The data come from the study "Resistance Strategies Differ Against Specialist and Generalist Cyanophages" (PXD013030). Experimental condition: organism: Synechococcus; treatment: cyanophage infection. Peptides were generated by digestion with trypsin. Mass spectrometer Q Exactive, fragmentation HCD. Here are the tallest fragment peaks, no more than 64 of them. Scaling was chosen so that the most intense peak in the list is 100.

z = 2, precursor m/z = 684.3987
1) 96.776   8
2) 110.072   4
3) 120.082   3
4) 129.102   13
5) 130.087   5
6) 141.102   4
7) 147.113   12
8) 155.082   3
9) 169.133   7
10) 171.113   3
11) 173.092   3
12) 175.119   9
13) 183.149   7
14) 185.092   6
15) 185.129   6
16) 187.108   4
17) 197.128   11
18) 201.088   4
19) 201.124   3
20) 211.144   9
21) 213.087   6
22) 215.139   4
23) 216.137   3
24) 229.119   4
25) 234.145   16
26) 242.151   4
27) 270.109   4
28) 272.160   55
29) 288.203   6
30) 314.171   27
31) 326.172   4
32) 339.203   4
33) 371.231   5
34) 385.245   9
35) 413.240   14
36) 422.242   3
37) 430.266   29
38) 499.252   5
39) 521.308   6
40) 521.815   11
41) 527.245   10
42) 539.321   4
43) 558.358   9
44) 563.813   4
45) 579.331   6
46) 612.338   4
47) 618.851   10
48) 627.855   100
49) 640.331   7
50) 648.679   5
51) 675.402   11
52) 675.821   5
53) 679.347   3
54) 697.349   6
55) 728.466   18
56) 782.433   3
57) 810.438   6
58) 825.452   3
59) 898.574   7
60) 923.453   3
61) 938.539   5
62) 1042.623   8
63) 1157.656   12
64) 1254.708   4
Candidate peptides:
* IPDGSGIGIKPVSK	firm, 99%
PTMs: none; Molecular formula: C61H106N16O19; Calculated monoisotopic mass: 1366.7820 Da; Precursor neutral mass: 1366.783 Da; Order not fixed by the main ion series: G4-S5, P11-V12
Labelled peaks: 147.113 [y1 +K] | 234.145 [y2 +S] | 430.266 [y4 +PV] | 558.358 [y5 +K] | 728.466 [y7 +GI] | 898.574 [y9 +GI] | 1042.623 [y11 +GS] | 521.815 [y11(2+)] | 1157.656 [y12 +D] | 579.331 [y12(2+)] | 1254.708 [y13 +P] | 627.855 [y13(2+)] | 211.144 [b2 +IP] | 326.172 [b3 +D] | 527.245 [b6 +GSG] | 640.331 [b7 +I] | 697.349 [b8 +G] | 810.438 [b9 +I] | 938.539 [b10 +K] | 129.102 [y1-18] | 130.087 [y1-17] | 216.137 [y2-18] | 413.240 [y4-17] | 618.851 [y13-18(2+)] | 679.347 [b8-18] | 183.149 [a2] | 499.252 [a6] | 612.338 [a7] | 782.433 [a9] | 675.402 [precursor-18(2+)] | 169.133 [internal PV-28] | 171.113 [internal GI] | 185.092 [internal PD-28] | 187.108 [internal VS] | 197.128 [internal PV] | 213.087 [internal PD] | 270.109 [internal PDG]